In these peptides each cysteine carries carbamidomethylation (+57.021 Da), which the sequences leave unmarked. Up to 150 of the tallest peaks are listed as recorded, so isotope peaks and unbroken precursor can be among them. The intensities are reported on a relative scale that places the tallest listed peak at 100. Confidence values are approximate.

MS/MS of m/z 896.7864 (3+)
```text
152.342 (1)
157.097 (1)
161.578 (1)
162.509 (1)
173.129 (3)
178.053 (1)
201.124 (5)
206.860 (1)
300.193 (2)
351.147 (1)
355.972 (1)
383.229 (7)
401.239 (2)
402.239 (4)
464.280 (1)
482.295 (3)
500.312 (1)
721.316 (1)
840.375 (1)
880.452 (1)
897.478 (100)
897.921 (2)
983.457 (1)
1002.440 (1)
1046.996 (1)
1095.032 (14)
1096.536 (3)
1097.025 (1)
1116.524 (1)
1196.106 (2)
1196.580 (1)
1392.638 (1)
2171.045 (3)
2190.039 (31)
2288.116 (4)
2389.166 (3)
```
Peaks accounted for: 1095.032 y17++, 2288.116 y18+, 201.124 b2+, 401.239 b4+, 500.312 b5+, 2171.045 y17-H2O+, 383.229 b4-H2O+, 482.295 b5-H2O+, 173.129 a2+, 300.193 int. TVV
Match: SLTVVFENNWQPERQVPFNEVR
Posterior probability: 55%
Precursor neutral mass: 2687.337 Da

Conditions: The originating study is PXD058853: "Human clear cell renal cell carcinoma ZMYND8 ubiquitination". Sample from Homo sapiens. Experimental condition: strain: HEK293T; material: cell lysate immunoprecipitate; genotype: overexpression of tagged ZMYND8, ubiquitin and SPOP. Proteolysis was carried out with trypsin. The measurements were made on LTQ Orbitrap Elite. The software merged each recognised isotope cluster into one peak at charge 1.